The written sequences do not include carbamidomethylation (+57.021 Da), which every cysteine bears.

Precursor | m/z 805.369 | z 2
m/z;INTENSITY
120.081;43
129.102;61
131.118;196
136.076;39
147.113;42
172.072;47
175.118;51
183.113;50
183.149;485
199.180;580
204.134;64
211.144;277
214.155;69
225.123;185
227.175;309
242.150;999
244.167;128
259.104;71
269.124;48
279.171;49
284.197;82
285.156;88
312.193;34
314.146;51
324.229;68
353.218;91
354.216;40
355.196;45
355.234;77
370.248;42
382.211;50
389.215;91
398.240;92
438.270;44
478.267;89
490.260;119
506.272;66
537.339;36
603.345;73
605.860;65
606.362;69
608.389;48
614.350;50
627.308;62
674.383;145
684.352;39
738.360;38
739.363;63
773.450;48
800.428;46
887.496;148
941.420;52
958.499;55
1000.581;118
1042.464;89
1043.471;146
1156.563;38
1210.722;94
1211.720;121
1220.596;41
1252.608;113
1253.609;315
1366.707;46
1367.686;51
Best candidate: GSNMDFSAWIQEPK, probability 0.90
Calculated mass: 1608.7242 Da; Cleavages seen: 7 of 13; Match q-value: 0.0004; Species: Salmo salar; Measured neutral mass: 1608.723 Da; Residues the ladder does not order: G1-N3, D5-F6, S7-A8, I10-E12
Labelled peaks: 120.081 imm F; 129.102 y1-H2O+; 147.113 y1+; 244.167 y2+; 259.104 b3+; 355.196 y3-H2O+; 614.350 y5+; 800.428 y6+; 958.499 y8+; 1220.596 y10+

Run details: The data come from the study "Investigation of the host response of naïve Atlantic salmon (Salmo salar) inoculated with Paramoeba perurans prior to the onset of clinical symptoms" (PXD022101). The sample was obtained from Salmo salar. Recorded for this sample: material: blood serum. Proteolysis was carried out with trypsin. Setup: Q Exactive, HCD.